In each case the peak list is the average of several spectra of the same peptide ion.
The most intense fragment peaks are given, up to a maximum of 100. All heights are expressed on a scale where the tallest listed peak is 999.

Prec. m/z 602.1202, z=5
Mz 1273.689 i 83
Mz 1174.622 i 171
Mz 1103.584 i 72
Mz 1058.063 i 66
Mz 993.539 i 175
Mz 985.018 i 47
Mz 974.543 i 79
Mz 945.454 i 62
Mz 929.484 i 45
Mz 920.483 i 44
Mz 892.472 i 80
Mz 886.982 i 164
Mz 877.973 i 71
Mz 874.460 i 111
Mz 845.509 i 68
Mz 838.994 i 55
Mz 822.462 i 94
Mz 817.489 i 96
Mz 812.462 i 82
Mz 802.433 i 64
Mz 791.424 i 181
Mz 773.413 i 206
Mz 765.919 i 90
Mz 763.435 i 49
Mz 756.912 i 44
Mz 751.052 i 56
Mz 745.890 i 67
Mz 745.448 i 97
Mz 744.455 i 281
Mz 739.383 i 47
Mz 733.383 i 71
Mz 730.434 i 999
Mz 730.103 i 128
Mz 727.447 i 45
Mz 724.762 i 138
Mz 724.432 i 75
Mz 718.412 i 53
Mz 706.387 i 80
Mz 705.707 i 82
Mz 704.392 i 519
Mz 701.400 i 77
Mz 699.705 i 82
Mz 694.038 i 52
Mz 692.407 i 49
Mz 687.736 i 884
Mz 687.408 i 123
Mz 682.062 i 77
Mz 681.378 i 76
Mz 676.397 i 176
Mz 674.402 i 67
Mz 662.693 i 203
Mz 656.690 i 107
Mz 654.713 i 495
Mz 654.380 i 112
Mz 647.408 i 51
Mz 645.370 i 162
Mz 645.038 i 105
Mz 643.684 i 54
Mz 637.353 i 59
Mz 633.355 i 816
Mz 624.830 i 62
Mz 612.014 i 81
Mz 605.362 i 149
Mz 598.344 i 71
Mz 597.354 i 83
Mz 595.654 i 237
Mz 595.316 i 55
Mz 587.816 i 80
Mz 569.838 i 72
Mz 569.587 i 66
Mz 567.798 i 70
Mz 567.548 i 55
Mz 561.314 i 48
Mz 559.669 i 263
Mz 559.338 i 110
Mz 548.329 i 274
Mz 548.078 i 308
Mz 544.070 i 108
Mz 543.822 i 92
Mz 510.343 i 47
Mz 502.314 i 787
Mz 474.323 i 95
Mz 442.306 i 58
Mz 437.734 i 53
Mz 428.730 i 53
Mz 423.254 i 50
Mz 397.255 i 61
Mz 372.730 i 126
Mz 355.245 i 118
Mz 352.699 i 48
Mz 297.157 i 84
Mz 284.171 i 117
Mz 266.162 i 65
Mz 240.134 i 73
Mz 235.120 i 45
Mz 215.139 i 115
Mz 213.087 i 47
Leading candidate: RVVFMASTEGGVEIEKVAEETPHLIHK
How sure: near certain
Calculated monoisotopic mass: 3005.5644 Da; Explained intensity: 46%; From protein: Succinate--CoA ligase [ADP-forming] subunit beta (sucC, P0A836); Taxon: Escherichia coli; Order not fixed by the main ion series: R1-V3, G11-V12, P22-H23, H26-K27
Assigned peaks:
* 284.171 = y(2)+
* 397.255 = y(3)+
* 510.343 = y(4)+
* 744.455 = y(6)+
* 372.730 = y(6)++
* 423.254 = y(7)++
* 974.543 = y(8)+
* 1103.584 = y(9)+
* 1174.622 = y(10)+
* 587.816 = y(10)++
* 1273.689 = y(11)+
* 637.353 = y(11)++
* 701.400 = y(12)++
* 765.919 = y(13)++
* 822.462 = y(14)++
* 886.982 = y(15)++
* 643.684 = y(17)+++
* 993.539 = y(18)++
* 662.693 = y(18)+++
* 1058.063 = y(19)++
* 705.707 = y(19)+++
* 355.245 = b(3)+
* 502.314 = b(4)+
* 633.355 = b(5)+
* 704.392 = b(6)+
* 352.699 = b(6)++
* 791.424 = b(7)+
* 892.472 = b(8)+
* 266.162 = y(2)-H2O+
* 756.912 = y(13)-H2O++
* 877.973 = y(15)-H2O++
* 985.018 = y(18)-NH3++
* 773.413 = b(7)-H2O+
* 874.460 = b(8)-H2O+
* 437.734 = b(8)-H2O++
* 474.323 = a(4)+
* 605.362 = a(5)+
* 676.397 = a(6)+
* 763.435 = a(7)+
* 235.120 = int. PH
* 598.344 = int. PHLIH
* 745.448 = y(6)+ 13C

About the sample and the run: Sample species: Escherichia coli. Fragmentation was carried out by HCD.